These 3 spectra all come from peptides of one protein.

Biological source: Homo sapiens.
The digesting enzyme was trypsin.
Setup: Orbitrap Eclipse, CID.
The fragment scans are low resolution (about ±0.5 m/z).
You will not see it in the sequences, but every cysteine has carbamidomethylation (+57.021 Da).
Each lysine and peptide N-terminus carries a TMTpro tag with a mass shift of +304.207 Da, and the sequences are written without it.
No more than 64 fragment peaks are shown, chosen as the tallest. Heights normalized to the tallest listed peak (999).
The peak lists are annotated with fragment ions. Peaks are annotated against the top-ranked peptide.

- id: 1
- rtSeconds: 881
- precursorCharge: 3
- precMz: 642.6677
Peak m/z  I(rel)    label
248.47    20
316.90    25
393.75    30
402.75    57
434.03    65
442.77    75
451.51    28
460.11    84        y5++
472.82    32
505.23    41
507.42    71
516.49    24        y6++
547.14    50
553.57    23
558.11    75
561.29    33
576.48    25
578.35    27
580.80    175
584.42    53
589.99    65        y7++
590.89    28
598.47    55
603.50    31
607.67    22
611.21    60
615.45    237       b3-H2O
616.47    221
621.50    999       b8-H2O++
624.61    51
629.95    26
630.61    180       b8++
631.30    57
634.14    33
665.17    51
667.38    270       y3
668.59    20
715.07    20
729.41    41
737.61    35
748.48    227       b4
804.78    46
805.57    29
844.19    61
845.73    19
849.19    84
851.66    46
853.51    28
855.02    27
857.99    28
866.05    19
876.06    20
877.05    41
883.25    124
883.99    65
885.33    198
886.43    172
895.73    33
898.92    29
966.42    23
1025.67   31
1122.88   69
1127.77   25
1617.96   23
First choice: EAQDM[Oxidation]LNHSEK, near certain, 99%

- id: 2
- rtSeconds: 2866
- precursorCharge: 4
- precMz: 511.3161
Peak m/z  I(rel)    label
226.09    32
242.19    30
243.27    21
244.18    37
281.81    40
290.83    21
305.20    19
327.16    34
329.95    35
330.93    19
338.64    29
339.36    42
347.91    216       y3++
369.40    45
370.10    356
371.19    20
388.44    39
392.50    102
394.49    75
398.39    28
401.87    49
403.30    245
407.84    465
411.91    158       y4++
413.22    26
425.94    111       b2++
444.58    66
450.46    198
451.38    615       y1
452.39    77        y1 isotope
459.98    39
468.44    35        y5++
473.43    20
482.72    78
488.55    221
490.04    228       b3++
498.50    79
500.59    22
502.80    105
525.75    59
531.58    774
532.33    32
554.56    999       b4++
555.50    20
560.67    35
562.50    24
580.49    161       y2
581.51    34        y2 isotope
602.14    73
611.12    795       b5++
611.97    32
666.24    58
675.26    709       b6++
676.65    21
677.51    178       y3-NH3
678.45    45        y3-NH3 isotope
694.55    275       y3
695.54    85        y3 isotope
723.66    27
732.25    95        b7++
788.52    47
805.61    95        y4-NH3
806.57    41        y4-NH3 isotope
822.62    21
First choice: KIQELQNEK, near certain, 99%

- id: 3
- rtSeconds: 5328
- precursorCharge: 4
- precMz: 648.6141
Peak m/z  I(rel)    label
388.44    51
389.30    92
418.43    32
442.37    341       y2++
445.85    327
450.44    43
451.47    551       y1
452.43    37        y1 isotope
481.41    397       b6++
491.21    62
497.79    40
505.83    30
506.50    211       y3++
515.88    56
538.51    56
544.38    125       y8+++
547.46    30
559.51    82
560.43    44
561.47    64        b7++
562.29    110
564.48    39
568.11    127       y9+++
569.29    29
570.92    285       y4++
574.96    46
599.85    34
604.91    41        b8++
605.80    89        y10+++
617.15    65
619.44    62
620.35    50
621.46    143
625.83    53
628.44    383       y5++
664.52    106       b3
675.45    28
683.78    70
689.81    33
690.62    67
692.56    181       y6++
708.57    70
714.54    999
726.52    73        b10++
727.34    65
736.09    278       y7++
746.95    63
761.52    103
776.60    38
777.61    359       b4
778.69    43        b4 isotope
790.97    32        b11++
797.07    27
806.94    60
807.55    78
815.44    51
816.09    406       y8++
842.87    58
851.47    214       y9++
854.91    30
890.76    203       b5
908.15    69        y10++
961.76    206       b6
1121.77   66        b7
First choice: DMLLLACSQDEQKK, near certain, 99%

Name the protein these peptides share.
Rho-associated protein kinase 1 (ROCK1, Q13464).

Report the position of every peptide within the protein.
EAQDMLNHSEK (654-664), KIQELQNEK (877-885), DMLLLACSQDEQKK (1294-1307).

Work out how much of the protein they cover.
They cover 3% of the protein, 34 of its 1354 residues.